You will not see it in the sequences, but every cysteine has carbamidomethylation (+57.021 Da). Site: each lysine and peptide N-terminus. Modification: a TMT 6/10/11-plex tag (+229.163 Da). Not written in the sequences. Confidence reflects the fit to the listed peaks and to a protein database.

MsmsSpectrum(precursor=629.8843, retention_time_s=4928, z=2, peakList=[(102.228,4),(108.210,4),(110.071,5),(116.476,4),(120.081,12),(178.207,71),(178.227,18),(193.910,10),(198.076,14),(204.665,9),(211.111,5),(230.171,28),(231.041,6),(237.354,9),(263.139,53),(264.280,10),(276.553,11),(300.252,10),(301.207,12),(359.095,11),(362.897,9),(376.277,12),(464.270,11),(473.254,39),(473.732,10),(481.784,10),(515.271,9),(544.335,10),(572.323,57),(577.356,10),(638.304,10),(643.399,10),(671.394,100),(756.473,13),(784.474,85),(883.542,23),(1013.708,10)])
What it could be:
1. AGDVVLVIPF, 99%
Mods: only the fixed ones | Formula: C58[13C]4H100N11[15N]O15 | Theoretical neutral mass: 1257.7536 Da | Error: +0.4 ppm | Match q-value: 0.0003 | Termini: one end was not made by the enzyme | Order not fixed by the main ion series: G2-D3, P9-F10
Explained peaks:
* 120.081 = imm F
* 230.171 = whole tag
* 263.139 = y2
* 301.207 = b1
* 473.254 = b3
* 572.323 = b4
* 643.399 = a5
* 671.394 = b5
* 784.474 = b6
* 883.542 = b7

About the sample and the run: The sample comes from Mus musculus. Conditions of this sample: run type: fraction series; material: tibialis anterior muscle. The digesting enzyme was trypsin. Acquired on LTQ Orbitrap Elite with HCD.